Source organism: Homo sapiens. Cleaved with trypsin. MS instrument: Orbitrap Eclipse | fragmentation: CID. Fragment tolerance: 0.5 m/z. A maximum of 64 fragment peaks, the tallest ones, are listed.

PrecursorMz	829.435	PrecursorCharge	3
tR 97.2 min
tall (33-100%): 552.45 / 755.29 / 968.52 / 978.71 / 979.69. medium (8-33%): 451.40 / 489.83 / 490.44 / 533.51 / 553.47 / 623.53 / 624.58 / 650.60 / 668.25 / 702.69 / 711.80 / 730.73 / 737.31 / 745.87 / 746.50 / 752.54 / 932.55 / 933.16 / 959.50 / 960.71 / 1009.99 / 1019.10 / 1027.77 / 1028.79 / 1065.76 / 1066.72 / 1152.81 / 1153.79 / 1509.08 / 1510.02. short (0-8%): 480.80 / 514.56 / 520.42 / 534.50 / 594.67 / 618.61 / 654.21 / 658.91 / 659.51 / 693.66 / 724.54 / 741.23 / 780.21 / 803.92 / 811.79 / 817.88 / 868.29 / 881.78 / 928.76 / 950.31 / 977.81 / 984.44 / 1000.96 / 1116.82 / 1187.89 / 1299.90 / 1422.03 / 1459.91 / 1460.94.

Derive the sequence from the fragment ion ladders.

Given a precursor m/z of 829.435 and a charge of 3+, the neutral mass equals 2485.283 Da.

Reading the y ions from the C-terminus, with water plus a proton (19.018) as the start:
y1 451.40: +432.38 = K(+304.21)
y2 552.45: +101.05 = T
y3 623.53: +71.08 = A
y4 752.54: +129.01 = E
y5 881.78: +129.24 = E
y6 978.71: +96.93 = P
y7 1065.76: +87.05 = S
y8 1152.81: +87.05 = S
y9 1299.90: +147.09 = F
y10 1459.91: +160.01 = C(+57.02)
From the end of the y ladder to the whole peptide (MH+): 1026.38 = a gap that this step does not resolve

b series read N-terminus first; origin at a proton (1.007):
b2 520.42: +519.41 = perhaps K(+304.21) + S (order unknown)
b4 724.54: +204.12 = perhaps F + G, or G + M(+15.99) (order unknown)
b6 928.76: +204.22 = perhaps F + G, or G + M(+15.99) (order unknown)
b7 1027.77: +99.01 = V
b8 1187.89: +160.12 = C(+57.02)

What the steps support is (519.41 Da)(204.12 Da)(204.22 Da)VC[Carbamidomethyl]FSSPEEATK[TMTpro]; they leave the rest open.

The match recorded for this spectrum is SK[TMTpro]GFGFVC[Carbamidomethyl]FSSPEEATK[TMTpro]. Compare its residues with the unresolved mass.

- SK[TMTpro]: calculated 519.334, observed 519.41
- GF: calculated 204.090, observed 204.12
- GF: calculated 204.090, observed 204.22
Its calculated mass is 2485.281 Da, and the precursor gives 2485.283.

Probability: 0.99
Identified fragments:
451.40 y1
489.83 y6²⁺
514.56 b7²⁺
520.42 b2
533.51 y7²⁺
552.45 y2
553.47 y2+i
594.67 b8²⁺
623.53 y3
624.58 y3+i
650.60 y9²⁺
668.25 b9²⁺
702.69 b10-H2O²⁺
711.80 b10²⁺
724.54 b4
730.73 y10²⁺
752.54 y4
755.29 b11²⁺
780.21 y11²⁺
868.29 b13²⁺
881.78 y5
928.76 b6
932.55 b14²⁺
978.71 y6
979.69 y6+i
1027.77 b7
1028.79 b7+i
1065.76 y7
1066.72 y7+i
1152.81 y8
1153.79 y8+i
1187.89 b8
1299.90 y9
1459.91 y10